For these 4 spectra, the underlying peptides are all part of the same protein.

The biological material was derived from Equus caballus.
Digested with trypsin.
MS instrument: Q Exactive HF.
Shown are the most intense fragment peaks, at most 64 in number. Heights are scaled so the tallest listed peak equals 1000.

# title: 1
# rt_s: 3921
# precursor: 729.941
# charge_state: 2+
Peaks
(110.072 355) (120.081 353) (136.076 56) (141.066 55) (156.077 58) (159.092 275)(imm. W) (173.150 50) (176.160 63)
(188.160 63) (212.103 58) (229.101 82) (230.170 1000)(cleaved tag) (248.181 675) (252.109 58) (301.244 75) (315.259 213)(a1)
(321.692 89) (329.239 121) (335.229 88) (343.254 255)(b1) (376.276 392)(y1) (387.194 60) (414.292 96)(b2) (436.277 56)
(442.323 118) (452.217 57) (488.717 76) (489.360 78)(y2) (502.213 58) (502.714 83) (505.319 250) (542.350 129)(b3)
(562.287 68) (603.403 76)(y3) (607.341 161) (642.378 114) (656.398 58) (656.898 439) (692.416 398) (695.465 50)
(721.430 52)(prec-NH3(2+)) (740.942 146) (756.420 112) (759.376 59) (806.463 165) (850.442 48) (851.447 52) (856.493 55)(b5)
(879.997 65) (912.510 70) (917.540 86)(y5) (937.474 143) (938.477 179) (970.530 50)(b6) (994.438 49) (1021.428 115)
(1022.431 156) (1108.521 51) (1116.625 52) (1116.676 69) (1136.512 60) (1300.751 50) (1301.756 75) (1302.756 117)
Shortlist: {"(tmt)-IAQWQNLK(tmt)": 0.99}

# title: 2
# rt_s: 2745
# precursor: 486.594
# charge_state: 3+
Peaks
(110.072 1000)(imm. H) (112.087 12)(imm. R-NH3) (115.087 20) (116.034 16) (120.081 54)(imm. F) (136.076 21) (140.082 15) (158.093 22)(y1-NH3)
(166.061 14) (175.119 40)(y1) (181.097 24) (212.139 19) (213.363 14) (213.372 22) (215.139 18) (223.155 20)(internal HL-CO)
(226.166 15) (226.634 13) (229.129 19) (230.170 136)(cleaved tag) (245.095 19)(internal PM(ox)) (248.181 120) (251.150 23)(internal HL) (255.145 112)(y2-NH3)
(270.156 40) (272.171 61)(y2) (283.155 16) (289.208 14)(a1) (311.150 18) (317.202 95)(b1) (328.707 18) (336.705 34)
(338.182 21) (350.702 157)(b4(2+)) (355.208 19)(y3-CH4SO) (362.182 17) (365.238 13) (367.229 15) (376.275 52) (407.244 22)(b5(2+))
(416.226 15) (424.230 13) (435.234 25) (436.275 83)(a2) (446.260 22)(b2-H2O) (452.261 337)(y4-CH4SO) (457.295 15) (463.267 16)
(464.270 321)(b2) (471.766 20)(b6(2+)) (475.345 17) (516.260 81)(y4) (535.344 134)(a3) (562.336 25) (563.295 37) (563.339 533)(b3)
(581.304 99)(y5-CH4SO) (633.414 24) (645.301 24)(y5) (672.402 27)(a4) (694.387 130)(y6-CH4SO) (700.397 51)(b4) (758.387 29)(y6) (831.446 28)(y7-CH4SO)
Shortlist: {"(tmt)-SFVHLEPM(ox)PR": 0.99}

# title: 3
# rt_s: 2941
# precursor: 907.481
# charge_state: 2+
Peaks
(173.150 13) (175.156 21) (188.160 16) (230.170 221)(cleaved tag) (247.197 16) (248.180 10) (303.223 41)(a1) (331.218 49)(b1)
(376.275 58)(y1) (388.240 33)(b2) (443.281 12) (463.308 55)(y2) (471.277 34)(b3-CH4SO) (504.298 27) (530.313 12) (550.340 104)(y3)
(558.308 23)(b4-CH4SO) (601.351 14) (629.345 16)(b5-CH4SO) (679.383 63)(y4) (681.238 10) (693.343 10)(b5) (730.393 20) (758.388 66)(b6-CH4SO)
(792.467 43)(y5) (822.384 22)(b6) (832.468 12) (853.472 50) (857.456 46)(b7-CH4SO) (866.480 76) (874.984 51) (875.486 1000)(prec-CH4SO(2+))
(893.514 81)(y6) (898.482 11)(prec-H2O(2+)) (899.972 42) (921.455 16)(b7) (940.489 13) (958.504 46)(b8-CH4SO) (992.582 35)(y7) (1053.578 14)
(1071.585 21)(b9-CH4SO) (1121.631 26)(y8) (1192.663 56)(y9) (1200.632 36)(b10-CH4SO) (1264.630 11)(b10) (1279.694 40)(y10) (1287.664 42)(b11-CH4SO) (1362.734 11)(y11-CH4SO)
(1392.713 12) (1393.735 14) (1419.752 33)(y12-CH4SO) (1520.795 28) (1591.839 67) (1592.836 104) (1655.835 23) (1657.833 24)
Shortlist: {"(tmt)-TGM(ox)SAEVTIESSK(tmt)": 0.99}

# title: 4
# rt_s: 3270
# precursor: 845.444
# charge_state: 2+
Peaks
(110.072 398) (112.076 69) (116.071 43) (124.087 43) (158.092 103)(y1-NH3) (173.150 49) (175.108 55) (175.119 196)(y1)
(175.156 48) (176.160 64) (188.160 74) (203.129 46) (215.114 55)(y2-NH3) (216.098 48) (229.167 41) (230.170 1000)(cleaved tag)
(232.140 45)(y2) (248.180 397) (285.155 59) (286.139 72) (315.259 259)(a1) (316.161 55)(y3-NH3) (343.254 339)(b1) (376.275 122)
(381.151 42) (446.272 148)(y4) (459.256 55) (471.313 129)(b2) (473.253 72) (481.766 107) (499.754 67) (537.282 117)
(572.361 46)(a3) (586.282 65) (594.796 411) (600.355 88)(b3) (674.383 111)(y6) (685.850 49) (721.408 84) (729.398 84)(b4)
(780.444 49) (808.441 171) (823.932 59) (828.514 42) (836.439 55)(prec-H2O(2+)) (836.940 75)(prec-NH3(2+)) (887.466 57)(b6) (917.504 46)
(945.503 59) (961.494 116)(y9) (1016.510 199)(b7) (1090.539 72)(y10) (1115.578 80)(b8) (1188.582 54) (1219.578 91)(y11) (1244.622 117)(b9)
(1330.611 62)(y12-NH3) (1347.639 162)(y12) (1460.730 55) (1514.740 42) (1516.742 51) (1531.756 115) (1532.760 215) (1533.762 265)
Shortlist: {"(tmt)-IQEEGTEVELTGR": 0.99}

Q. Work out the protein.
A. Alpha-2-macroglobulin (A2M, F6RI47).

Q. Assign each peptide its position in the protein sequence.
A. IAQWQNLK (175-182), IQEEGTEVELTGR (326-338), SFVHLEPMPR (457-466), TGMSAEVTIESSK (1275-1287).

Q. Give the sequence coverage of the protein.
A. Of 1476 residues, they cover 44 (3%).